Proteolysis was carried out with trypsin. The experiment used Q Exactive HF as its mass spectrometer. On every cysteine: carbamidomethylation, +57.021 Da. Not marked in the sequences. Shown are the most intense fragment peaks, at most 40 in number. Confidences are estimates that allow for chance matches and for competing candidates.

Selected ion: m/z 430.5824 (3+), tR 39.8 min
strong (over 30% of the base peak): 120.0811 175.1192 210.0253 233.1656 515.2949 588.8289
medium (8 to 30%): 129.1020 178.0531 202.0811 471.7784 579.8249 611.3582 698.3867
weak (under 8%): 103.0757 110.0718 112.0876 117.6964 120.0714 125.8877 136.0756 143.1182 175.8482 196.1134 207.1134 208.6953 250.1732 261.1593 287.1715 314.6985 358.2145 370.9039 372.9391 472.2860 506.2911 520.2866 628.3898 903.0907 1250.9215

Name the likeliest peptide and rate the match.
1. IFSGGLSPSLRR (prob. 99%)

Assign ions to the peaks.
112.0876 imm. R-NH3, 120.0811 imm. F, 175.1192 y(1), 202.0811 int SGG, 233.1656 a(2), 261.1593 b(2), 314.6985 y(5)++, 358.2145 y(6)++, 471.7784 y(9)++, 506.2911 y(10)-H2O++, 515.2949 y(10)++, 579.8249 y(11)-H2O++, 588.8289 y(11)++, 611.3582 y(5)-NH3, 628.3898 y(5)

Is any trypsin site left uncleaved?
1: after R11.

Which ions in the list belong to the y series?
y1, y5, y6, y9, y10 and y11.

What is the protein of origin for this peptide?
TBC1 domain family member 17 (TBC1D17, Q9HA65), residues 306 to 317.

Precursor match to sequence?
That is an error of +0.2 ppm, since the calculated m/z is 430.5823.